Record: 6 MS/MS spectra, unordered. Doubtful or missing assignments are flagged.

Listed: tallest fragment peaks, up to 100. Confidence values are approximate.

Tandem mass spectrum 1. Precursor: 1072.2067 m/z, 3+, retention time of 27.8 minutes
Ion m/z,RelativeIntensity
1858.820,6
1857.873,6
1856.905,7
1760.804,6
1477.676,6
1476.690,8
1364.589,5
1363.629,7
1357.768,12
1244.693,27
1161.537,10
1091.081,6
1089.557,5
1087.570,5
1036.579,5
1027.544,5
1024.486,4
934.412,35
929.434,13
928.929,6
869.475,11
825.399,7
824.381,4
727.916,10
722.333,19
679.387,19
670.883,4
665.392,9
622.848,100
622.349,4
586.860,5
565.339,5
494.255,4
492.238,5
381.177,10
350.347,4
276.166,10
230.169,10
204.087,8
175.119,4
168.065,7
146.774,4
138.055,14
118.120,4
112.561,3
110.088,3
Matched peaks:
mz,ion
175.12,y1+
230.17,whole tag
276.17,y2+
381.18,int PPAD
492.24,y4+
565.34,b6++
622.85,b7++
670.88,b8-NH3++
679.39,b8++
722.33,y6+
727.92,b9++
869.48,b12++
928.93,y17++
929.43,y17++ isotope
934.41,y8+
1091.08,b16++
1161.54,y10+
1244.69,b7+
1357.77,b8+
1476.69,y13+
Proposed sequence: (tmt)-EGVQK(tmt)EDIPPADLSDQVPDTESETR with an M+1 precursor
Confidence in the match: 0.50
Next best: anything else 0.50

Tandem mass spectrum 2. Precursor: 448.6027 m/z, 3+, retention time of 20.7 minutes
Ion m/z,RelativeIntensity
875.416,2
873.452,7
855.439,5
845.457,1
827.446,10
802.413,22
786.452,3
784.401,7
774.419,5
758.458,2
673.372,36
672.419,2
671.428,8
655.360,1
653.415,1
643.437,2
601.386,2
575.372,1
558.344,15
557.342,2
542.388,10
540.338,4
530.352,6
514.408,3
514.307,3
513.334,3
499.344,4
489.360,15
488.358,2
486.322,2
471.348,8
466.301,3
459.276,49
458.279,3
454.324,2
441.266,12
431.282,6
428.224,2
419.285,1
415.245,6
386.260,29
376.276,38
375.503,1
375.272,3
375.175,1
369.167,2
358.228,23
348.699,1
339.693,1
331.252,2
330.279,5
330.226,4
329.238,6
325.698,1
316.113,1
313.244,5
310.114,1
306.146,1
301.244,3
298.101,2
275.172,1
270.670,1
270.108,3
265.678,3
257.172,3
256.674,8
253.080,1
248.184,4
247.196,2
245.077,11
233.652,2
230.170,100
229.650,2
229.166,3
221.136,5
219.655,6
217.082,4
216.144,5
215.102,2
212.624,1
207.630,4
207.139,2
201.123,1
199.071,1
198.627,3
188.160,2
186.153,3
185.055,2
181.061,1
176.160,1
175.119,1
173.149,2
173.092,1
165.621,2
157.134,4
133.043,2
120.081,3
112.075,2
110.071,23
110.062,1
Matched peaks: none
Proposed sequence: no reliable match

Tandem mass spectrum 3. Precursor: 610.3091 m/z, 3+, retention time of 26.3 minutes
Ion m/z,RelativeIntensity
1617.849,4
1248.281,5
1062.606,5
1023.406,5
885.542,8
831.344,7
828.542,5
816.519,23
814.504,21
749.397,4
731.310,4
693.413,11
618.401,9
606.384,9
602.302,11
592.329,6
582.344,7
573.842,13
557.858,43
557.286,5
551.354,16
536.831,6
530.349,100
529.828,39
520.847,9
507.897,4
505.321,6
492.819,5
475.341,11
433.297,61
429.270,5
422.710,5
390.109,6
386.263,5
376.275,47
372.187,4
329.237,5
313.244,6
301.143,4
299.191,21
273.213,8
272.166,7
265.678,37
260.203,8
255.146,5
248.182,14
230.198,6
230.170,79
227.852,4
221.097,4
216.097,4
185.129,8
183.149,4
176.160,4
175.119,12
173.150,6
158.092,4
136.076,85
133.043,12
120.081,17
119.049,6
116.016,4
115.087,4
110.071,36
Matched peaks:
mz,ion
120.08,imm(F)
133.04,imm(C(cam))
136.08,imm(Y)
185.13,b2+
230.17,whole tag
265.68,y3++
376.28,y1+
390.11,int NC(cam)D
433.30,y2+
530.35,y3+
693.41,y4+
Proposed sequence: IASFSQNC(cam)DIYPGK(tmt)
Confidence in the match: 0.99
Next best: nothing close
Theoretical neutral mass: 1827.9028 Da
Error: +1.4 ppm
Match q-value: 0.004
Residues the ladder does not order: I1-A2, S3-I10

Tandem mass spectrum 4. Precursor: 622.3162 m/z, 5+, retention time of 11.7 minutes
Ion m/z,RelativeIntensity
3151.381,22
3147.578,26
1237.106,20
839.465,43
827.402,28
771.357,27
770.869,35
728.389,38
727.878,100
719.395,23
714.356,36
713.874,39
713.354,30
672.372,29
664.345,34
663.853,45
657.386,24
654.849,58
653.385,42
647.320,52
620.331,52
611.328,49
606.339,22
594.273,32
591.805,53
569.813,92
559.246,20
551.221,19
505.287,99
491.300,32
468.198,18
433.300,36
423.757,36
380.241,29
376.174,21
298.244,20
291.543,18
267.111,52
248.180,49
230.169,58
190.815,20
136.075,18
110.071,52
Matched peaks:
mz,ion
110.07,imm(H)
136.08,imm(Y)
230.17,whole tag
380.24,b3++
423.76,b4++
505.29,b5++
569.81,b6++
591.81,y8++
611.33,b7-H2O++
620.33,b7++
647.32,y9-NH3++
654.85,b8-H2O++
657.39,y3+
663.85,b8++
713.35,y10++
727.88,b9++
770.87,y11++
827.40,y12++
Proposed sequence: (tmt)-GK(tmt)DSYETSQLDDQSAETHSH(cam)K(tmt)
Confidence in the match: 0.70
Next best: anything else 0.30

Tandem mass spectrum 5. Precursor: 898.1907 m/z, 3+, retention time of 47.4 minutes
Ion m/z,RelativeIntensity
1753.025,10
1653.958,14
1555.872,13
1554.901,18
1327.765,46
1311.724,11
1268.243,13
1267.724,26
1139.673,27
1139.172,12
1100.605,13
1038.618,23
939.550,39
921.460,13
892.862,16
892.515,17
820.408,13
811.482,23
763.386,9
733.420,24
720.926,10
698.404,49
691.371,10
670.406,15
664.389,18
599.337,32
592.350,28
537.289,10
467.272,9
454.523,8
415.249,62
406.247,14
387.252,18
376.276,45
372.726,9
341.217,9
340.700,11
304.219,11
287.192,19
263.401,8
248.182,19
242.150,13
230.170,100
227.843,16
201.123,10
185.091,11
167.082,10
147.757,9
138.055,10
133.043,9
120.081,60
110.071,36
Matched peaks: none
Proposed sequence: none found

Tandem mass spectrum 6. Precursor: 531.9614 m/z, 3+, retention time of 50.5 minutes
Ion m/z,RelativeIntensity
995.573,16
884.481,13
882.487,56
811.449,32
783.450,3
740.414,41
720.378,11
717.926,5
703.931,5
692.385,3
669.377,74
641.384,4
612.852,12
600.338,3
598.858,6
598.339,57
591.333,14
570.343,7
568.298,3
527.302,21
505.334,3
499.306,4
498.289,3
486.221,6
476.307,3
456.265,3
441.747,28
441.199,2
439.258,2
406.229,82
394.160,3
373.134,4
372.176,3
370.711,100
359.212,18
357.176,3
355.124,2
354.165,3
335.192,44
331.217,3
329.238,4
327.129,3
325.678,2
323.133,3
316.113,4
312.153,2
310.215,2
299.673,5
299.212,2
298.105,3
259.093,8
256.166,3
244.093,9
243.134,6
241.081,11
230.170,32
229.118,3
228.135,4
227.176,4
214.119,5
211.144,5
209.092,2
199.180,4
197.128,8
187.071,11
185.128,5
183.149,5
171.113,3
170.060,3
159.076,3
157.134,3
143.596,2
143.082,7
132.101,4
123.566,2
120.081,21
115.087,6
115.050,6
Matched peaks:
mz,ion
132.10,y1+
214.12,int AAA
228.14,int LGG
230.17,whole tag
243.13,y2-H2O+
256.17,int AAL
298.11,int GE(-h2o)E
331.22,a1+
354.17,y3-H2O+
355.12,int GGE(-h2o)E
359.21,b1+
372.18,y3+
456.27,b2+
486.22,y5+
499.31,a3+
527.30,b3+
570.34,a4+
598.34,b4+
641.38,a5+
669.38,b5+
740.41,b6+
783.45,a7+
811.45,b7+
882.49,b8+
995.57,b9+
Proposed sequence: (tmt)-EPAAAAAALLGGE(-h2o)EI
Confidence in the match: 0.55
Next best: (tmt)-EPAAAAAALLGGEE(-h2o)I 0.30

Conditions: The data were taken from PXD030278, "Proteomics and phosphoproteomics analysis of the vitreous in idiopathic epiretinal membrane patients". The sample under study is from Homo sapiens. Recorded for this sample: material: vitreous humor. Proteolytic enzyme: trypsin. The fragmentation method was HCD, and the measurements were made on Orbitrap Exploris 480.